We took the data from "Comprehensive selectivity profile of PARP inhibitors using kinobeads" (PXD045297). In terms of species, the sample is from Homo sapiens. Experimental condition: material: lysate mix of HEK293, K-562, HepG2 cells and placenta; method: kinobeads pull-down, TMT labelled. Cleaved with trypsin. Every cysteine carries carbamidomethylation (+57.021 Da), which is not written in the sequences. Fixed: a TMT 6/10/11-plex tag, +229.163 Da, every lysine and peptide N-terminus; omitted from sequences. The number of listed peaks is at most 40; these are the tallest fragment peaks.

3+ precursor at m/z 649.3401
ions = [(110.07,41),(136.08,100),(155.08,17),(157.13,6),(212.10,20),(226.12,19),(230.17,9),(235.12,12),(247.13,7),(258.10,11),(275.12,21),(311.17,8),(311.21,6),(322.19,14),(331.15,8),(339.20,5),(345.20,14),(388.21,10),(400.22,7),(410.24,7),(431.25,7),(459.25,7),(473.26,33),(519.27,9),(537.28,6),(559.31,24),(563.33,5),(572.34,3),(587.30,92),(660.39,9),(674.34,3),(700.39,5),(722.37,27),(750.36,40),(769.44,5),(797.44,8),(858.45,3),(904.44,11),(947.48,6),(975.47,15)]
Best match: DQNYPGAIAIHHPNVA
How sure: 99%
Mods: only the fixed ones
Chemical formula: C84[13C]4H133N24[15N]O25
Theoretical neutral mass: 1945.0009 Da
Mass error: -1.2 ppm
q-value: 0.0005
Protein's organism: Achromobacter lyticus
Precursor neutral mass: 1944.998 Da
Specificity: one end was not made by the enzyme
Order taken from the database: P5-G6, A9-I10, P13-A16
Peak identities:
immonium H	110.07
immonium Y	136.08
int(PG)	155.08
int(PN)	212.10
int(PGA)	226.12
intact tag	230.17
int(HP)	235.12
int(HH-CO)	247.13
int(HH)	275.12
int(PNV)	311.17
int(AIH)	322.19
int(PGAI)	339.20
b1	345.20
int(IHH)	388.21
y4	400.22
int(PGAIA)	410.24
int(AIHH)	459.25
b2	473.26
y5	537.28
a3	559.31
b3	587.30
y6	674.34
a4	722.37
b4	750.36
y8	858.45
b6	904.44
a7	947.48
b7	975.47